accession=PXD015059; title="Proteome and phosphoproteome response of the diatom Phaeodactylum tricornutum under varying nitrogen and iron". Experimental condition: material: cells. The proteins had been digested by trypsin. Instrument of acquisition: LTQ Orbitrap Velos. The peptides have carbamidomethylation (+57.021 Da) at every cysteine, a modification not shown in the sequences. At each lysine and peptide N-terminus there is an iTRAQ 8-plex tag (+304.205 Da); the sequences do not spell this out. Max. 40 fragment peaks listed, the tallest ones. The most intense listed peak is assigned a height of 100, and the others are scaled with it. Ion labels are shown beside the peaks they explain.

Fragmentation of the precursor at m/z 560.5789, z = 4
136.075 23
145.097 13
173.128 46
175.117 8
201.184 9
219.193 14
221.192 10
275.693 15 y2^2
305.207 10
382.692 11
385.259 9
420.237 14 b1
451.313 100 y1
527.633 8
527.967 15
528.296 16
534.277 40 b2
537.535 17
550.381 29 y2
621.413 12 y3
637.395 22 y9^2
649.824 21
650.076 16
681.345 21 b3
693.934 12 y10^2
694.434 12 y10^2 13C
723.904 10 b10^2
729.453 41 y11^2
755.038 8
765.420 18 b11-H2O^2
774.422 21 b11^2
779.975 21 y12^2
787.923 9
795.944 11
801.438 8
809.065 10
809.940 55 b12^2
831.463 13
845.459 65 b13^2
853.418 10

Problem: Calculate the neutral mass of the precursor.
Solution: The calculation (m/z − 1.00728) × 4 returns 2238.286 Da.

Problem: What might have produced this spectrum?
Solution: DNFTALQRPVTAAVK (confidence 0.99)

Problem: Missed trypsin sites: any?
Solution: Zero missed sites.